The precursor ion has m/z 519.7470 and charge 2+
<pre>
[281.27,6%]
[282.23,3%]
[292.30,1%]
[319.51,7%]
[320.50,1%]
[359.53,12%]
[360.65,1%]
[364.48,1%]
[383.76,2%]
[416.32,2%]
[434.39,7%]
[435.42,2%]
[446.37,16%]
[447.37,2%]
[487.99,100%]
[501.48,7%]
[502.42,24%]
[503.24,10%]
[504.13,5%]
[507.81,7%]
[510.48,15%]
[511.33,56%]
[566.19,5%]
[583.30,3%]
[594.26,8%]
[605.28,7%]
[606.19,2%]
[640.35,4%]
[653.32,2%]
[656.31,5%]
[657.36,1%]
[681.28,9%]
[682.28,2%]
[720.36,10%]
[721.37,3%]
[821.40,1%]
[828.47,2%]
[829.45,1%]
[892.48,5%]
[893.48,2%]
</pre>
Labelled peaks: 434.39 -> y4, 605.28 -> b5, 720.36 -> b6, 892.48 -> b8, 359.53 -> y7-H2O^2, 510.48 -> parent-H2O^2, 435.42 -> y4 iso1, 606.19 -> b5 iso1, 721.37 -> b6 iso1, 893.48 -> b8 iso1
Peptide matches:
  RM(ox)VSDDTAK (highly likely)
Mods: oxidation on M2; Precursor mass error: -1.6 ppm; Matched intensity: 18%; Bond coverage: 3 of 8; From protein: ATP-dependent zinc metalloprotease FtsH 4 (ftsH4, P73437); Protein positions: 559-567; Species: Synechocystis sp.; Order taken from the database: R1-D5, T7-A8

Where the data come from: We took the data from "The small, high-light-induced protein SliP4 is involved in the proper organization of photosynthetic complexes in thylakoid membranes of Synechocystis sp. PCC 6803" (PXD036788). The material is from Synechocystis sp. PCC 6803. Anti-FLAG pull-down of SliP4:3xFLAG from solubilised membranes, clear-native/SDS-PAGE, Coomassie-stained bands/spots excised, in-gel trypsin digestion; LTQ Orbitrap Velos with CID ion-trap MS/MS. Proteins were subjected to digestion with trypsin. What were the spectra measured on? LTQ Orbitrap Velos. The fragment scans are low resolution (about ±0.5 m/z).